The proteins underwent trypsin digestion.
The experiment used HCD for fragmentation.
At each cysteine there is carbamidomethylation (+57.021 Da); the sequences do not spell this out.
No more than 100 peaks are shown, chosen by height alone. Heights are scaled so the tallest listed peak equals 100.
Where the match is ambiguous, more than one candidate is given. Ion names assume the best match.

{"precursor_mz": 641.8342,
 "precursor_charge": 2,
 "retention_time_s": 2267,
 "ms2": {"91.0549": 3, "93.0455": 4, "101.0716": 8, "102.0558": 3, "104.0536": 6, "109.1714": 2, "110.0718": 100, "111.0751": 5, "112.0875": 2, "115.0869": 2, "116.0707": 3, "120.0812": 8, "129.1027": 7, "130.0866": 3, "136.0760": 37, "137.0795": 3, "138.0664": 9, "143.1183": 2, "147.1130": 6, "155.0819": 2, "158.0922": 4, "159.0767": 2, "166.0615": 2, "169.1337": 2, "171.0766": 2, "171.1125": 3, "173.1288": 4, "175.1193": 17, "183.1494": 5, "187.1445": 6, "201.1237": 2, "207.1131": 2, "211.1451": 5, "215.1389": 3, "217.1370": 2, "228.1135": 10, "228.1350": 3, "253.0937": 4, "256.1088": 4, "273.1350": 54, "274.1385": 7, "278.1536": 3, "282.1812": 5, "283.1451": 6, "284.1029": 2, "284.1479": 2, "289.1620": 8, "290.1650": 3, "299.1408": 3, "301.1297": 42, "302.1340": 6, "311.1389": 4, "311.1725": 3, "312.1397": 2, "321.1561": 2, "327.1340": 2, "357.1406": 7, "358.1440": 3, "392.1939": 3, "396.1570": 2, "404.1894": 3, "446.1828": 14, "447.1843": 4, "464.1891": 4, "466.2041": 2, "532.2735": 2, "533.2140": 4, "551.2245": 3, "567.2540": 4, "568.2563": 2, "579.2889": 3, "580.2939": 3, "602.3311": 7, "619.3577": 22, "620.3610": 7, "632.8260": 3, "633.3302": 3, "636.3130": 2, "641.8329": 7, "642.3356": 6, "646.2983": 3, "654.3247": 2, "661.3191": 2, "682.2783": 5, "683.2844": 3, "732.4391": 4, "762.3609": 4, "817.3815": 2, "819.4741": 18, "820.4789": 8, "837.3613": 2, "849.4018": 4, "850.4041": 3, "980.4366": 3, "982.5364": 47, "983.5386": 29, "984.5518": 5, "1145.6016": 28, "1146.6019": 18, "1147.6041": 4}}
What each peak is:
- 110.0718: Imm-H
- 111.0751: Imm-H M+1
- 112.0875: Imm-R-NH3
- 136.0760: Imm-Y
- 137.0795: Imm-Y M+1
- 158.0922: y1-NH3
- 173.1288: internal SI-CO
- 175.1193: y1
- 183.1494: internal IP-CO
- 201.1237: internal SI
- 211.1451: internal IP
- 273.1350: a2
- 274.1385: a2 M+1
- 282.1812: internal PIA
- 299.1408: internal YY-CO
- 301.1297: b2
- 302.1340: b2 M+1
- 321.1561: y2-NH3
- 327.1340: internal YY
- 392.1939: y3-NH3
- 446.1828: b3-H2O
- 447.1843: b3-H2O M+1
- 464.1891: b3
- 533.2140: b4-H2O
- 551.2245: b4
- 602.3311: y5-NH3
- 619.3577: y5
- 620.3610: y5 M+1
- 632.8260: prec-H2O^2
- 633.3302: prec-H2O^2 M+1
- 641.8329: prec^2
- 642.3356: prec^2 M+1
- 646.2983: b5-H2O
- 732.4391: y6
- 819.4741: y7
- 820.4789: y7 M+1
- 982.5364: y8
- 983.5386: y8 M+1
- 1145.6016: y9
- 1146.6019: y9 M+1
- 1147.6041: y9 M+2
Ranking:
#1 HYYSIPIAYR (prob. 99%)
Modified residues: none; Formula: C62H87N15O15; Mass error: +2.5 ppm; Share of listed intensity explained: 72%; Bond coverage: 6 of 9; Precursor neutral mass: 1281.654 Da
Probable co-eluting peptide: TISHSQYQMSTEEIDR [z=3] - b2 215.1389, y4 532.2735, b6 654.3247, y5 661.3191, y6 762.3609, b7 817.3815, y8 980.4366